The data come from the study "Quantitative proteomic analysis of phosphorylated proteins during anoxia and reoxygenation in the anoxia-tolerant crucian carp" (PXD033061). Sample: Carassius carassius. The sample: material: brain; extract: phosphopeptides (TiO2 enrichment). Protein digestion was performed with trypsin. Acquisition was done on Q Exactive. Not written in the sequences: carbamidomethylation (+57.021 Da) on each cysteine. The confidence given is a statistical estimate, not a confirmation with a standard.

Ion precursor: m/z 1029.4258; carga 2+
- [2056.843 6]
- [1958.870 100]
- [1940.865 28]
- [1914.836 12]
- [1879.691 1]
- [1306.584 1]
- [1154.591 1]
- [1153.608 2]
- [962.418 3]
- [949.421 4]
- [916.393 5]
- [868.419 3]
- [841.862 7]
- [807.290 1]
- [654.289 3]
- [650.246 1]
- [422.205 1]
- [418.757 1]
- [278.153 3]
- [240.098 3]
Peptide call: AS[+79.9663]GVT[+79.9663]VDDSVVTIFNDMK
How sure: about even
Close rivals: AS[+79.9663]GVTVDDS[+79.9663]VVTIFNDMK (less likely)
Same sequence; the site is what is uncertain.
What each peak is (best match): 278.153 is y2 +MK, 654.289 is y5 +FND, 868.419 is y7 +TI, 1153.608 is y10 +SVV, 807.290 is b8-H3PO4, 1306.584 is b13-H3PO4